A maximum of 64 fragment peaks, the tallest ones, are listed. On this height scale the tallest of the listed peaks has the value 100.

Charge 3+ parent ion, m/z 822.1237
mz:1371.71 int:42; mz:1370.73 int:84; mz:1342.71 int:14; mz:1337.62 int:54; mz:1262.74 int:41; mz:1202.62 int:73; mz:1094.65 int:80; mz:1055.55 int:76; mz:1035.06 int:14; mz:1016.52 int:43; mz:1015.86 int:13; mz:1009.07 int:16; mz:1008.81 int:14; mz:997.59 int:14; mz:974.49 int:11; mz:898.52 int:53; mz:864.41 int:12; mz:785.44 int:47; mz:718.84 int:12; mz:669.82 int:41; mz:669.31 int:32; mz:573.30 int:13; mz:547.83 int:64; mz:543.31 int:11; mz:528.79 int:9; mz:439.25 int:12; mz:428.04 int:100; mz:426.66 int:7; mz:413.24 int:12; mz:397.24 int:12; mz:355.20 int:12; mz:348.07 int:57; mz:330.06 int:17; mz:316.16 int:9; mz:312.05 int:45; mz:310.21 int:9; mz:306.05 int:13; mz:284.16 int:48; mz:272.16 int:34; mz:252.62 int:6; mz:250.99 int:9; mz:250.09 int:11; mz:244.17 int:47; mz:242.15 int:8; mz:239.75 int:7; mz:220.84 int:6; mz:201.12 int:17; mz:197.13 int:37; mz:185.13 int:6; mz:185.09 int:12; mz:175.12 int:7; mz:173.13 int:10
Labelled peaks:
244.17	y2 +PK
543.31	y5 +AVE
272.16	y5++
785.44	y7 +EI
898.52	y8 +I
997.59	y9 +V
1094.65	y10 +P
547.83	y10++
1262.74	y12 +PA
185.09	b2 +SP
284.16	b3 +V
397.24	b4 +I
1055.55	b9
1202.62	b10 +F
1370.73	b12 +PA
355.20	y3-H2O
1342.71	a12
185.13	IA internal
197.13	PV internal
310.21	PVI internal
316.16	FPA internal
413.24	EIAV internal
439.25	PVIE internal
Proposed peptides: {"SPVILERMEFPAPVIEIAVEPK": "99%"}
Modifications: none
Molecular formula: C114H186N26O32S
Calculated monoisotopic mass: 2463.3447 Da
Explained intensity: 56%
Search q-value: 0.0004
Neutral mass: 2463.349 Da
Residues the ladder does not order: S1-P2, L5-E9, P11-A12, E16-I17, A18-E20, P21-K22

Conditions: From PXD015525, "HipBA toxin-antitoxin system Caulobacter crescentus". This one is from Caulobacter vibrioides NA1000. Recorded for this sample: strain: NA1000; material: cells; genotype: wild type; time: exponential phase; medium: PYE; extract: SCX fraction, IMAC phosphopeptide enrichment. Peptides were generated by digestion with trypsin. Instrument = Q Exactive; fragmentation = HCD.